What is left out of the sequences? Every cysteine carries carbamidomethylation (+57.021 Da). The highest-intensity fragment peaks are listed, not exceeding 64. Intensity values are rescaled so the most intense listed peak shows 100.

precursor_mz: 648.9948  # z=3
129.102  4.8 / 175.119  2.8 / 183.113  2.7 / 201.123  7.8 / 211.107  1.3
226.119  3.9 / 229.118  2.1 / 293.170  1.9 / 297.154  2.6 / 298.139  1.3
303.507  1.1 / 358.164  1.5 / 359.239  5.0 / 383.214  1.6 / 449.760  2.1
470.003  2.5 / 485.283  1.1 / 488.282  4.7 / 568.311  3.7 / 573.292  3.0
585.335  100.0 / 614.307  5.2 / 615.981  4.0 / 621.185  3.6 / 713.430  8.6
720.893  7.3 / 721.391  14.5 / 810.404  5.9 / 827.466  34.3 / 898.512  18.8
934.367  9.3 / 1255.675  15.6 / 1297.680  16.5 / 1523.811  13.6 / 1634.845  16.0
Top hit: EVEM(+15.99)GKEDLANKPEAIR
Est. probability: 99%
Competing matches: none in contention
Calculated mass: 1943.9622 Da
Precursor mass error: +0.2 ppm
Bond coverage: 12 of 16
Order not fixed by the main ion series: E1-V2, G5-K6, E7-D8, A15-I16
Peak labels: 585.335 = y5+, 827.466 = y7+, 898.512 = y8+, 1255.675 = y11+, 1523.811 = y14-CH4SO+, 934.367 = b8+, 713.430 = y6+, 201.123 = a2+, 720.893 = y13++, 359.239 = y3+, 488.282 = y4+, 568.311 = y5-NH3+, 175.119 = y1+, 449.760 = y8++, 229.118 = b2+, 293.170 = y5++, 358.164 = b3+, 211.107 = b2-H2O+, 298.139 = internal-PEA

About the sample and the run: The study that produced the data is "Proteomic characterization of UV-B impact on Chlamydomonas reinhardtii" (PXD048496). Species of origin: Chlamydomonas reinhardtii. Experimental condition: material: cells, membrane-enriched pellet; treatment: UV-B; time: 16 h; medium: High Salt Medium. The protease here was trypsin. Instrument = Q Exactive HF.